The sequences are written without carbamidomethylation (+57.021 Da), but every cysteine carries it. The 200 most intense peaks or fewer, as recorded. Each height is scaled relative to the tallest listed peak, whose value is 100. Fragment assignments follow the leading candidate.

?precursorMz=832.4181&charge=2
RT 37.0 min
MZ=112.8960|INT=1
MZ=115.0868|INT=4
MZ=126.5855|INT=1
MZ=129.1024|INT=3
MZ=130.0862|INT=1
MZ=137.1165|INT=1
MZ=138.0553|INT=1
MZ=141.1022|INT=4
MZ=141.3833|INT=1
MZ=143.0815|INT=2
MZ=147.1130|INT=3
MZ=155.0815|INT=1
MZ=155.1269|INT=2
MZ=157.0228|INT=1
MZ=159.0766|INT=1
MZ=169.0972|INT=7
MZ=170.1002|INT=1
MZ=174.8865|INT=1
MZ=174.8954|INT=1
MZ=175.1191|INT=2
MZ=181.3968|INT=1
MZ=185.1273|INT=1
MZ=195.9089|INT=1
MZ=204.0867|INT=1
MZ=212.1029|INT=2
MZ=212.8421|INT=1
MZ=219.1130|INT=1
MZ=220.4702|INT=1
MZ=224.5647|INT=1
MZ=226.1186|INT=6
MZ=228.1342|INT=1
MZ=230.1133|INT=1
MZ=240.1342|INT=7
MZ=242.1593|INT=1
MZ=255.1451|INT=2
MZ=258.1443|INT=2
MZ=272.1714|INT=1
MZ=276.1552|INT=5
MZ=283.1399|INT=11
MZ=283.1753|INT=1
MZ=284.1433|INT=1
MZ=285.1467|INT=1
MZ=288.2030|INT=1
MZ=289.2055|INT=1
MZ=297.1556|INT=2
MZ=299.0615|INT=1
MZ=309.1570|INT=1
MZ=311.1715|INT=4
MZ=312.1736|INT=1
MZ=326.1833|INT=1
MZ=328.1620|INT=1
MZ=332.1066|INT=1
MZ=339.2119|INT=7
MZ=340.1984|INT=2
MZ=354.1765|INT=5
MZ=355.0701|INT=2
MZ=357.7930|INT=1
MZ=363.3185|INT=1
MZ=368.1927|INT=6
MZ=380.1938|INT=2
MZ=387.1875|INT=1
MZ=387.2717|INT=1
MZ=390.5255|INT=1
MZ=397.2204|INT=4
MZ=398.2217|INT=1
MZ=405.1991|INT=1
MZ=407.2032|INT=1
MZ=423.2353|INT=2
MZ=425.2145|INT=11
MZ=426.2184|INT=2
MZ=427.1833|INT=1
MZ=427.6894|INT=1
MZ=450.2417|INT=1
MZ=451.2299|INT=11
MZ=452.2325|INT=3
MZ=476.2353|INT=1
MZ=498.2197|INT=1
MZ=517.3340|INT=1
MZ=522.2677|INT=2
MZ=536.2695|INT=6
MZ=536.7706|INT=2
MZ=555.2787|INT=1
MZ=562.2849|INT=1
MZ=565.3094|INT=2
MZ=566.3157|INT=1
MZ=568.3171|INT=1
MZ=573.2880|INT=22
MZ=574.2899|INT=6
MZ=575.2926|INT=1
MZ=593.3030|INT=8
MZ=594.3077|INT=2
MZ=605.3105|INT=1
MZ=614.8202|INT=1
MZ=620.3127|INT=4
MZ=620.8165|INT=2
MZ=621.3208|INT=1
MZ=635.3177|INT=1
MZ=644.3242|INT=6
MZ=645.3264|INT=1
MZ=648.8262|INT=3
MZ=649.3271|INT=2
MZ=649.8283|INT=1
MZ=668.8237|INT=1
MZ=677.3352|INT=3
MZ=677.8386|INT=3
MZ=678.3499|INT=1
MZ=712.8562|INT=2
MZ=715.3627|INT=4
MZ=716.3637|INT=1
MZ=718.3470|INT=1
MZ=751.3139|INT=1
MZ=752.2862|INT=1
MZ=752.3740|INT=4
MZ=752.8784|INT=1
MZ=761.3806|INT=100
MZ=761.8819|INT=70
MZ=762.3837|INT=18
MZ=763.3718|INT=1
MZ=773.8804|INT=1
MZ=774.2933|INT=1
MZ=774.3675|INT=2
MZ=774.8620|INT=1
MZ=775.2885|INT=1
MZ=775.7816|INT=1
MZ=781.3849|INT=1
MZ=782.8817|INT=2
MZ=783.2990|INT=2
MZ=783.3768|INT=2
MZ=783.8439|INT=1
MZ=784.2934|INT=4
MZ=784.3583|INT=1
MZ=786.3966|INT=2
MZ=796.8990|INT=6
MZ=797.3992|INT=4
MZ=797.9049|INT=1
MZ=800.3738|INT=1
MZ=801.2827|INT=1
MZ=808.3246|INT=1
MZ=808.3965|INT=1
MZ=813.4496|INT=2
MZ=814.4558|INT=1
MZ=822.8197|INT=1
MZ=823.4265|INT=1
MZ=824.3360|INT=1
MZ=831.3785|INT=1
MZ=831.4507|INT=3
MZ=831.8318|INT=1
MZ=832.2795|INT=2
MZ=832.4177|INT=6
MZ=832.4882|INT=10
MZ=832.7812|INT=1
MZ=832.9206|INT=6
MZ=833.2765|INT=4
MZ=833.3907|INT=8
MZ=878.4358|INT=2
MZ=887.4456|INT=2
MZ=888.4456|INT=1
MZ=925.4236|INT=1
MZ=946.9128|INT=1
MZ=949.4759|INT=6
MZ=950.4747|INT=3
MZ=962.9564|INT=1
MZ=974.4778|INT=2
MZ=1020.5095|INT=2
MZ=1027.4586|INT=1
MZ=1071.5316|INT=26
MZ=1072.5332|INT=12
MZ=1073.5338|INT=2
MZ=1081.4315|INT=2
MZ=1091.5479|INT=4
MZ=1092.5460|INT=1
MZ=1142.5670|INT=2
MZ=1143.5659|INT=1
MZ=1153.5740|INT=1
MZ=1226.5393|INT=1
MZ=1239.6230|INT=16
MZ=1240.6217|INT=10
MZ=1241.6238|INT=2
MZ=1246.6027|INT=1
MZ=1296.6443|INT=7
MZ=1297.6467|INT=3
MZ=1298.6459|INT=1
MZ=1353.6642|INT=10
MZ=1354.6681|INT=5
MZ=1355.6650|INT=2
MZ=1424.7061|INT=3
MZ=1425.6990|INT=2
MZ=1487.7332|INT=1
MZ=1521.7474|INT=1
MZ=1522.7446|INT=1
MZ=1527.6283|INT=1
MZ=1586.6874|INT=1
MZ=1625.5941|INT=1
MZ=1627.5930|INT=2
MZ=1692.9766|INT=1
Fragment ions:
147.1130: y1 +K
276.1552: y2 +E
405.1991: y3 +E
476.2353: y4 +A
573.2880: y5 +P
644.3242: y6 +A
715.3627: y7 +A
786.3966: y8 +A
887.4456: y9 +T
974.4778: y10 +S
1071.5316: y11 +P
536.2695: y11++
1142.5670: y12 +A
1239.6230: y13 +P
620.3127: y13++
1296.6443: y14 +G
648.8262: y14++
1353.6642: y15 +G
677.3352: y15++
1424.7061: y16 +A
712.8562: y16++
1521.7474: y17 +P
761.3806: y17++
796.8990: y18++ +A
143.0815: b2 +AA
240.1342: b3 +P
311.1715: b4 +A
368.1927: b5 +G
425.2145: b6 +G
522.2677: b7 +P
593.3030: b8 +A
878.4358: b11 +PST
949.4759: b12 +A
1020.5095: b13 +A
1091.5479: b14 +A
129.1024: y1-H2O
130.0862: y1-NH3
258.1443: y2-H2O
387.1875: y3-H2O
555.2787: y5-H2O
668.8237: y15-NH3++
752.3740: y17-H2O++
407.2032: b6-H2O
115.0868: a2
283.1753: a4
340.1984: a5
397.2204: a6
565.3094: a8
832.4177: prec++
141.1022: AP-CO internal
155.0815: GP internal
169.0972: AP internal
212.1029: GGP internal
226.1186: PAG internal
283.1399: PAGG internal
297.1556: APAG internal
380.1938: PAGGP internal
427.1833: PAEE internal
451.2299: PAGGPA internal
170.1002: AP internal 13C
284.1433: PAGG internal 13C
285.1467: PAGG internal 13C2
312.1736: b4 13C
398.2217: a6 13C
426.2184: b6 13C
452.2325: PAGGPA internal 13C
536.7706: y11++ 13C
566.3157: a8 13C
574.2899: y5 13C
575.2926: y5 13C2
594.3077: b8 13C
620.8165: y13++ 13C
621.3208: y13++ 13C2
645.3264: y6 13C
649.3271: y14++ 13C
649.8283: y14++ 13C2
677.8386: y15++ 13C
716.3637: y7 13C
752.8784: y17-H2O++ 13C
761.8819: y17++ 13C
762.3837: y17++ 13C2
797.3992: y18++ 13C
797.9049: y18++ 13C2
832.9206: prec++ 13C
888.4456: y9 13C
950.4747: b12 13C
1072.5332: y11 13C
1073.5338: y11 13C2
1092.5460: b14 13C
1143.5659: y12 13C
1240.6217: y13 13C
1241.6238: y13 13C2
1297.6467: y14 13C
1298.6459: y14 13C2
1354.6681: y15 13C
1355.6650: y15 13C2
1425.6990: y16 13C
1522.7446: y17 13C
Suggested sequence: AAPAGGPAPSTAAAPAEEK
Match confidence: high, 99%
PTMs: none
Elemental formula: C71H114N20O26
Monoisotopic mass: 1662.8213 Da
Error: +0.2 ppm
Share of listed intensity explained: 83%
Source protein: Large ribosomal subunit protein P1 (RPLP1, P05386)
Location: 74-92
Order taken from the database: none

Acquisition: Sample from Homo sapiens. Recorded for this sample: material: cells; strain: 143B.TK- and its rho0 derivative (mixed); method: SILAC labelling, Q Exactive; silac mix: rho0 cells versus parental 143B.TK- cells. Peptides were fragmented with HCD.